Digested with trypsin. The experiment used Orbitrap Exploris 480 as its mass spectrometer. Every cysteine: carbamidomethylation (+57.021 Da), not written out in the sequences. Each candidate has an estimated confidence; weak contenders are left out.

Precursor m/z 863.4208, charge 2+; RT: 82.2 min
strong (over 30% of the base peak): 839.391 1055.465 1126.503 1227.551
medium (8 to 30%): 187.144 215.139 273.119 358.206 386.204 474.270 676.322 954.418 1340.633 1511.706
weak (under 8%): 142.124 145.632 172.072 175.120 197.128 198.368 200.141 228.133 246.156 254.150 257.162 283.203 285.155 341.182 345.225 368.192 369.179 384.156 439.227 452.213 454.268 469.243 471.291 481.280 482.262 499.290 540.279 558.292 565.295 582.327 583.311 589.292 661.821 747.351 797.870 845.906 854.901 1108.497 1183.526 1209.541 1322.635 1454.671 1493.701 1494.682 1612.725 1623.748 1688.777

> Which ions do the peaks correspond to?
y1 at 175.120; y2 at 246.156; y3 at 345.225; y4 at 474.270; y5 at 589.292; y6 at 676.322; y7 at 839.391; y8 at 954.418; y9 at 1055.465; y10 at 1126.503; y11 at 1227.551; y12 at 1340.633; y13 at 1454.671; y14 at 1511.706; b2 at 215.139; b4 at 386.204; b5 at 499.290; y10-H2O at 1108.497; y11-H2O at 1209.541; y12-H2O at 1322.635; y12-H2O++ at 661.821; y14-H2O at 1493.701; y14-NH3 at 1494.682; y14-H2O++ at 747.351; y15-H2O++ at 797.870; b2-H2O at 197.128; b3-H2O at 254.150; b4-H2O at 368.192; b4-NH3 at 369.179; b5-H2O at 481.280; b5-NH3 at 482.262; b6-H2O at 582.327; b6-NH3 at 583.311; a2 at 187.144; a4 at 358.206; a5 at 471.291; parent-NH3++ at 854.901; internal GN at 172.072; internal NL-CO at 200.141; internal NL at 228.133; internal TGN at 273.119; internal GNL at 285.155

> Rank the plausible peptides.
ITGNLTATDYSDEVAR
Certainty: confident

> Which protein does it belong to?
Probable 2-methylcitrate dehydratase (PDH1, Q12428), residues 388 to 403.